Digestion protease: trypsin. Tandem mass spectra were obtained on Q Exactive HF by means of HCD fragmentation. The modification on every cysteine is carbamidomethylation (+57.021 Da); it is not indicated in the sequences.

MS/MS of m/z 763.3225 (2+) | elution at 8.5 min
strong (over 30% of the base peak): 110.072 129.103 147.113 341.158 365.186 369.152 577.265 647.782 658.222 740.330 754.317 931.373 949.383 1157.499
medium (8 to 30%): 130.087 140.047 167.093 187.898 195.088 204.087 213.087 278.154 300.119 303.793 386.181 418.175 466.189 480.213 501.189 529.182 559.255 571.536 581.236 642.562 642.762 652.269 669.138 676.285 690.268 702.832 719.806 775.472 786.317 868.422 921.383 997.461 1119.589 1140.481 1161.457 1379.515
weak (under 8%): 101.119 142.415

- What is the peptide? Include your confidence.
  * SSGHCEKYPDSMK | firm

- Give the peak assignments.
  y1 (147.113); y2 (278.154); y3 (365.186); y4 (480.213); y5 (577.265); y6 (740.330); y7 (868.422); y8 (997.461); y9 (1157.499); y10 2+ (647.782); y11 2+ (676.285); y12 2+ (719.806); b4 (369.152); b5 (529.182); b6 (658.222); b7 (786.317); b8 (949.383); b10 (1161.457); b10 2+ (581.236); b12 (1379.515); b12 2+ (690.268); y1-H2O (129.103); y1-NH3 (130.087); y5-H2O (559.255); y9-NH3 (1140.481); b8-H2O (931.373); b8-H2O 2+ (466.189); a4 (341.158); a5 (501.189); a8 (921.383); p-H2O 2+ (754.317); int GH-CO (167.093); int GH (195.088); int PD (213.087); int PDS (300.119); int CEK (418.175); immonium H (110.072)

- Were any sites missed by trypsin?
  1, C-terminal to K7.

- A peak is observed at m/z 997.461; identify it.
  You are looking at y8 at m/z 997.461, which corresponds to the last 8 residues (EKYPDSMK), charge 1+.